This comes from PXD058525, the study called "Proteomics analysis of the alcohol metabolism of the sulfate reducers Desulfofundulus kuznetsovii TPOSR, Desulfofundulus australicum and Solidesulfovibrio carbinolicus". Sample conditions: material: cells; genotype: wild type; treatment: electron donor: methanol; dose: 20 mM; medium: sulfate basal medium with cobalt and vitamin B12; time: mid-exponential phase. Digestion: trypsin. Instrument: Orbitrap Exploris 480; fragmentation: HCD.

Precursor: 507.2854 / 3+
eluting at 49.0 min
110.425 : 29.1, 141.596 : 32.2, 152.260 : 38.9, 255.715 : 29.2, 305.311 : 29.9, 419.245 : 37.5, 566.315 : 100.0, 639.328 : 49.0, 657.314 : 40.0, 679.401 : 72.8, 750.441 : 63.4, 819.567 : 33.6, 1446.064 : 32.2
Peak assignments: 566.315 is y(4), 679.401 is y(5), 750.441 is y(6), 419.245 is y(3)
Candidate peptides:
* LGEGTGAALALFLMR (probable, 90%)
Formula: C68H114N18O19S
Calculated mass: 1518.8228 Da
Explained intensity: 47%
Bond coverage: 4 of 14
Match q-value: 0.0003
From protein: Nicotinate-nucleotide--dimethylbenzimidazole phosphoribosyltransferase (cobT, A0A4V0YQI1)
Location: 320-334
Measured neutral mass: 1518.834 Da